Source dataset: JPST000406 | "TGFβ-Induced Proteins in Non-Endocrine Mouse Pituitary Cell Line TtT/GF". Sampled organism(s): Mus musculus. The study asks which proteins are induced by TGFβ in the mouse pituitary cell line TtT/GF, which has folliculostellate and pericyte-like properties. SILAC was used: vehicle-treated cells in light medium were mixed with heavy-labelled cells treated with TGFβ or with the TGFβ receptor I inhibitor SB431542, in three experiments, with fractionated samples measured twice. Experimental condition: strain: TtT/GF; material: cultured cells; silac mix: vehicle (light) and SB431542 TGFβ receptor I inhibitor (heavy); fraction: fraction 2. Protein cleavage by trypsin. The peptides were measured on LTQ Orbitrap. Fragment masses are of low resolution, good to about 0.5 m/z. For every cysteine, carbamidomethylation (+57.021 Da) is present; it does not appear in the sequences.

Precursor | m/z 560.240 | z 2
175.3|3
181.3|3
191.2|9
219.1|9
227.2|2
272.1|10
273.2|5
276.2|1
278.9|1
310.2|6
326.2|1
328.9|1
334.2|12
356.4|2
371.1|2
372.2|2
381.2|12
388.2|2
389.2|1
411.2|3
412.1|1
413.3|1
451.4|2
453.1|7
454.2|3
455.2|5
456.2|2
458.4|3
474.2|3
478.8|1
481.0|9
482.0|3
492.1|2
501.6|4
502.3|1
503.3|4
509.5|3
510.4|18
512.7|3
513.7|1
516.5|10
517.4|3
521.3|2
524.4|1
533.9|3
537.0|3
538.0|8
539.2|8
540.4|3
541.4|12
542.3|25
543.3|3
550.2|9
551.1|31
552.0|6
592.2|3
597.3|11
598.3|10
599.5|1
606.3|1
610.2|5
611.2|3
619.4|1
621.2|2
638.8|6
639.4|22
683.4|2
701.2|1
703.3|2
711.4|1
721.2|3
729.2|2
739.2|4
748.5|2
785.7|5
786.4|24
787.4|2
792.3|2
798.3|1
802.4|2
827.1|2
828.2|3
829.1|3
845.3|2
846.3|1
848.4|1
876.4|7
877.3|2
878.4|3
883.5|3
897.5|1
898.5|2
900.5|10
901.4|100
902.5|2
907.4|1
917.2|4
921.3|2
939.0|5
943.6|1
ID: SMDFEEAER[+6.0201]
ID confidence: secure
Modified residues: a heavy SILAC label on R9; Chemical formula: C39[13C]6H68N12O19S; Explained intensity: 47%; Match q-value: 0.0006; Species: Mus musculus; Observed mass: 1118.465 Da
Peak labels: 181.3 (y(1)); 191.2 (a(2)); 219.1 (b(2)); 310.2 (y(2)); 334.2 (b(3)); 381.2 (y(3)); 510.4 (y(4)); 551.1 (prec-H2O²⁺); 592.2 (b(5)-H2O); 610.2 (b(5)); 639.4 (y(5)); 721.2 (b(6)-H2O); 739.2 (b(6)); 786.4 (y(6)); 787.4 (y(6) iso1); 883.5 (y(7)-H2O); 901.4 (y(7)); 902.5 (y(7) iso1)